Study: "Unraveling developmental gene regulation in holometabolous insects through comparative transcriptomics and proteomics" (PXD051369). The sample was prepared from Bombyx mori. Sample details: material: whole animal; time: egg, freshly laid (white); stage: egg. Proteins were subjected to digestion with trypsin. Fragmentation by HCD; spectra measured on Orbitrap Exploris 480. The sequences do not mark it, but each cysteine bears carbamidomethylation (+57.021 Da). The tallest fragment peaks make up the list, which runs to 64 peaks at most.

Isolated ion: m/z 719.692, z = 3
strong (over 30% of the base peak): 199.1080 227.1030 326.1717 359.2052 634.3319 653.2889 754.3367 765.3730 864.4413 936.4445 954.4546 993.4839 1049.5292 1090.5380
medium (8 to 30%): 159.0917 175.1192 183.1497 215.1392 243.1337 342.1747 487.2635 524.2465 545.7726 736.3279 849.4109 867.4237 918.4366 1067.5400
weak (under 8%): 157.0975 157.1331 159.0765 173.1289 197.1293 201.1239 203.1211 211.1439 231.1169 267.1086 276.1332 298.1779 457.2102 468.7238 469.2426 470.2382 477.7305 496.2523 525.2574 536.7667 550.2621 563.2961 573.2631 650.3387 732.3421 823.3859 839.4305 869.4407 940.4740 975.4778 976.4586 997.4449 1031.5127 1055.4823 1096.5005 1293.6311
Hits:
1. TGEVHETISIPEVMFQPSR [0.99]
Modified residues: none
Organism: Bombyx mori
Explained peaks: y1 175.12, y3 359.21, y4 487.26, y5 634.33, y6 765.37, y7 864.44, y8 993.48, y9 1090.54, y9^2 545.77, b2 159.08, b5 524.25, b6 653.29, b7 754.34, b8 867.42, b9 954.45, b9^2 477.73, b10 1067.54, b12 1293.63, y3-NH3 342.17, y4-NH3 470.24, y8-H2O 975.48, y8-NH3 976.46, y9-H2O^2 536.77, b7-H2O 736.33, b8-H2O 849.41, b9-H2O 936.44, b9-H2O^2 468.72, b10-H2O 1049.53, a5 496.25, a8 839.43, IS-CO internal 173.13, IP-CO internal 183.15, TI-H2O internal 197.13, PE-CO internal 199.11, IS internal 201.12, VM-CO internal 203.12, IP internal 211.14, TI internal 215.14, PE internal 227.10, VM internal 231.12, HE internal 267.11, FQ internal 276.13, SIP internal 298.18, PEV internal 326.17, PEVM internal 457.21, PEVMFQ internal 732.34